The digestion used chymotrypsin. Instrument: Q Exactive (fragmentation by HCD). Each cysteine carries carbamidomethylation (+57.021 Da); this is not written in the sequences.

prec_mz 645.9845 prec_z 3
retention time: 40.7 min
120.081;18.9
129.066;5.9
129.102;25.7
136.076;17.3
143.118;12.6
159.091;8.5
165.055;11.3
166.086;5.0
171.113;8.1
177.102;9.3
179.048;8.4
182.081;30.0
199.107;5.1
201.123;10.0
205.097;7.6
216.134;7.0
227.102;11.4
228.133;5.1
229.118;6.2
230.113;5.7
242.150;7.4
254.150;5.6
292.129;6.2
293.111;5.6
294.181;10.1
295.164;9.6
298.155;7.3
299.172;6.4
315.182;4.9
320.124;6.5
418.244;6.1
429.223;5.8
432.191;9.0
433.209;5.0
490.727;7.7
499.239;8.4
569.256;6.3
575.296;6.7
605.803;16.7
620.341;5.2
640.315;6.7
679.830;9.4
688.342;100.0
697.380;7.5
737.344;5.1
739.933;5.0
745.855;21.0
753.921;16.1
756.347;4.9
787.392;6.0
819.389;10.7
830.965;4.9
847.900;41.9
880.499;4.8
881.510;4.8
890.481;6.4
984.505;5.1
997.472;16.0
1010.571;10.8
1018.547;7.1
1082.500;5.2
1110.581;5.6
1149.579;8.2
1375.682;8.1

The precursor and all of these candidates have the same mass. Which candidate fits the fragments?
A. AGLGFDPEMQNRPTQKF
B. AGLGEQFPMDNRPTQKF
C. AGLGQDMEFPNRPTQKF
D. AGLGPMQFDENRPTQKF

A, i.e. AGLGFDPEMQNRPTQKF. b and y ions that find a matching peak: 15 for A, 9 for B, 9 for C and 9 for D.

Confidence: almost certain
Interpreted peaks:
120.08: imm(F)
129.07: b(2)
143.12: int GL-CO
166.09: y(1)
171.11: int GL
177.10: int GF-CO
199.11: int PT
205.10: int GF
227.10: int PE
228.13: int GLG
230.11: int TQ
242.15: b(3)
294.18: y(2)
299.17: b(4)
320.12: int GFD
433.21: int LGFD
575.30: y(9)^2+
620.34: y(5)
679.83: y(11)-NH3^2+
688.34: y(11)^2+
737.34: y(12)-NH3^2+
745.86: y(12)^2+
756.35: int PEMQNR
819.39: y(13)^2+
847.90: y(14)^2+
890.48: y(7)
1018.55: y(8)
1149.58: y(9)
1375.68: y(11)